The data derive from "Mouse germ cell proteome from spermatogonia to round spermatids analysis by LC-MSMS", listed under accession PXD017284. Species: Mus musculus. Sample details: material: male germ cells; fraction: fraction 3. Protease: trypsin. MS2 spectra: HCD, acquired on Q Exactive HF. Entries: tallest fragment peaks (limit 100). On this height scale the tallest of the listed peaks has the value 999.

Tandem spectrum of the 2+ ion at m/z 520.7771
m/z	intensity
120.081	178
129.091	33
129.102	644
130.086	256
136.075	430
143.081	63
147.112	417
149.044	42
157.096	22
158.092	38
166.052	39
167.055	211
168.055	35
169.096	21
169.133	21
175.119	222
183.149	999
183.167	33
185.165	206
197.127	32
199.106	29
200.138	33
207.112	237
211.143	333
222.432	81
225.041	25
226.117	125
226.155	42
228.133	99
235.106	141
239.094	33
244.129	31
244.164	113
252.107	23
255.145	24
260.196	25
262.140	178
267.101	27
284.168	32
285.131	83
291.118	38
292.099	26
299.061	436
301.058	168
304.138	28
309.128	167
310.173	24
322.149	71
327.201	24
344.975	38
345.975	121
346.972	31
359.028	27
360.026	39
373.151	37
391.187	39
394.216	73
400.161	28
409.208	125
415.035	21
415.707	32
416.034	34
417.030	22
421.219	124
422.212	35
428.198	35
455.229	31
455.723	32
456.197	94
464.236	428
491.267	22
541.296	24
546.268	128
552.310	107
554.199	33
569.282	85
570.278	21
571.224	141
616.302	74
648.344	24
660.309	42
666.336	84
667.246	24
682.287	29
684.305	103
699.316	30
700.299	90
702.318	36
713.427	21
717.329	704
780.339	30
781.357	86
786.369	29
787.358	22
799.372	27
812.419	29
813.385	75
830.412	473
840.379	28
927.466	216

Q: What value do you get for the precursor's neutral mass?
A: The calculation (m/z − 1.00728) × 2 returns 1039.540 Da.

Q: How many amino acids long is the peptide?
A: Its length is 9 residues.

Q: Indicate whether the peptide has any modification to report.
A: No, nothing to report.

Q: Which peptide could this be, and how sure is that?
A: LPIGNHFDK
Chance of being right: 99%

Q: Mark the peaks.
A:
immonium F	120.08
y1-H2O	129.10
y1-NH3	130.09
y1	147.11
a2	183.15
b2	211.14
y2-H2O	244.13
internal NH	252.11
y2	262.14
internal HF	285.13
internal GNH	309.13
internal HFD	400.16
y3	409.21
y7++	415.71
internal IGNH	422.21
y8-H2O++	455.23
y8-NH3++	455.72
internal GNHF	456.20
y8++	464.24
y4	546.27
y5	660.31
internal PIGNHF	666.34
y6-H2O	699.32
y6-NH3	700.30
y6	717.33
y7-NH3	813.39
y7	830.41
y8	927.47